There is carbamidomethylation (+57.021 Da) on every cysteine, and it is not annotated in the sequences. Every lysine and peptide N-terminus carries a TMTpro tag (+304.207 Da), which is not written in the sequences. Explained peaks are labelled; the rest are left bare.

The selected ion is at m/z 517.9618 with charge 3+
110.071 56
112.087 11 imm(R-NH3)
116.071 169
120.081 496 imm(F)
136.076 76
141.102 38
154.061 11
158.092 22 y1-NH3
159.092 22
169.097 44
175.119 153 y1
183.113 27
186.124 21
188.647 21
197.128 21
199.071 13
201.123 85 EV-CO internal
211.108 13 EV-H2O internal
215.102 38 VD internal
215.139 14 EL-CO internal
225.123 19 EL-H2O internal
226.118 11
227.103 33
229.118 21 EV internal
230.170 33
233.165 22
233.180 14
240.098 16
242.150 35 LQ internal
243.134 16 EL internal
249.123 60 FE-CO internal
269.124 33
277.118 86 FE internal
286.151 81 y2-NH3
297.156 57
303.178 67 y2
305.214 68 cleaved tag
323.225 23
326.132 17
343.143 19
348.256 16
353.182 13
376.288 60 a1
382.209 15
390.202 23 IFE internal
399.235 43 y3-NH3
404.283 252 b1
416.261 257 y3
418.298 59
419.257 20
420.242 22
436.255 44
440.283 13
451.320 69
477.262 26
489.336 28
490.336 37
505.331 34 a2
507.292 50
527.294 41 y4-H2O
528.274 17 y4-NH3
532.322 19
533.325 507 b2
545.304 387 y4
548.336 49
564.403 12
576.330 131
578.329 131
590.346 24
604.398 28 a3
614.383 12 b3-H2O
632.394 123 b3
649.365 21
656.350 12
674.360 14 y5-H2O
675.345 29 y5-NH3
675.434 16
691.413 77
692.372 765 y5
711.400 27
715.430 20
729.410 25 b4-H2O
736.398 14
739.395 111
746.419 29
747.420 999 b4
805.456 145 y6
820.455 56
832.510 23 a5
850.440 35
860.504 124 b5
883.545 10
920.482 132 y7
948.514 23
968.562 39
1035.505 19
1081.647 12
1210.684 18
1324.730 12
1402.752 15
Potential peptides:
1) VEVDIFELQR - secure
Precursor error: +0.4 ppm
Explained intensity: 71%
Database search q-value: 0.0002
Protein's organism: Rattus norvegicus
Observed mass: 1550.864 Da

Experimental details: The specimen is from Rattus norvegicus. Proteolysis was carried out with trypsin. Instrument for these spectra: Q Exactive HF.